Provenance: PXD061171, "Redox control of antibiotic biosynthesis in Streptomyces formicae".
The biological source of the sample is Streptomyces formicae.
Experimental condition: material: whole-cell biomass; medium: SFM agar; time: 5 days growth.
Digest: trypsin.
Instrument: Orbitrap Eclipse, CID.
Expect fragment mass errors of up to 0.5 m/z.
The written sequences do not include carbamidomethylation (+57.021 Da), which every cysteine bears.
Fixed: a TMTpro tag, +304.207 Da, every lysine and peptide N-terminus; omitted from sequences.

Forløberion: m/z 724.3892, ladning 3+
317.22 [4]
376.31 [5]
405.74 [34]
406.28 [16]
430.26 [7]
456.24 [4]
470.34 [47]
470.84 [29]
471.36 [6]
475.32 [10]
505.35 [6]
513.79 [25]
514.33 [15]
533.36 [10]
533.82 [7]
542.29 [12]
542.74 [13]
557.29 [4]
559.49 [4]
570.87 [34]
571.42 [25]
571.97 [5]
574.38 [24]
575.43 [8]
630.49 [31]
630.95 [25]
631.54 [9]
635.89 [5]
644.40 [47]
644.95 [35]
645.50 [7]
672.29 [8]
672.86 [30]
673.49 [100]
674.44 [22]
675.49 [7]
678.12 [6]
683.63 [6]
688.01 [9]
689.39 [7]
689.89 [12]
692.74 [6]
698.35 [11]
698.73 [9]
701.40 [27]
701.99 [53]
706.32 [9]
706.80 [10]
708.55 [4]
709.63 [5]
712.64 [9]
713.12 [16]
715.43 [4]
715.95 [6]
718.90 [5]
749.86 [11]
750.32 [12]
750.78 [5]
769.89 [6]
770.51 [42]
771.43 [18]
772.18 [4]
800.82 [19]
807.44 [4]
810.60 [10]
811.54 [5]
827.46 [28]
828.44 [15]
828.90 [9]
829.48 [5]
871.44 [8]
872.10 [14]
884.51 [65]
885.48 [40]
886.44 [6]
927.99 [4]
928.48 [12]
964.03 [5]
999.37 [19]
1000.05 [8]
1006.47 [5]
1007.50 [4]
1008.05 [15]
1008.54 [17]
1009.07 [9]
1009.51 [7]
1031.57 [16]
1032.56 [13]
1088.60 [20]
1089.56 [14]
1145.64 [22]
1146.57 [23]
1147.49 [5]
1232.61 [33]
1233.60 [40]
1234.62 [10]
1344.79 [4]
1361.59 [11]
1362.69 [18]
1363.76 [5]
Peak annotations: 317.22 y3, 376.31 b1, 405.74 b5²⁺, 430.26 y4, 470.34 b6²⁺, 475.32 b2, 513.79 b7²⁺, 533.36 y17³⁺ or b8-H2O²⁺, 542.29 b8²⁺ or y5-NH3, 559.49 y5, 570.87 b9²⁺, 574.38 b3, 575.43 b3 13C, 644.40 b10²⁺, 673.49 b4 or y7, 701.40 b12²⁺, 749.86 y16²⁺ or b13²⁺, 770.51 y8, 771.43 y8 13C, 810.60 b5, 811.54 b5 13C, 827.46 y9, 828.44 y9 13C, 871.44 b16²⁺, 884.51 y10, 885.48 y10 13C, 928.48 b17²⁺, 999.37 b19²⁺, 1008.54 b7-H2O, 1031.57 y11, 1032.56 y11 13C, 1088.60 y12, 1089.56 y12 13C, 1145.64 y13, 1232.61 y14, 1344.79 b11, 1361.59 y15
Call: AVVVHESGGFGGPGGEIAAR
Confidence: 99%
Calculated mass: 2170.1456 Da | Precursor error: +0.1 ppm | Bond coverage: 15 of 19 | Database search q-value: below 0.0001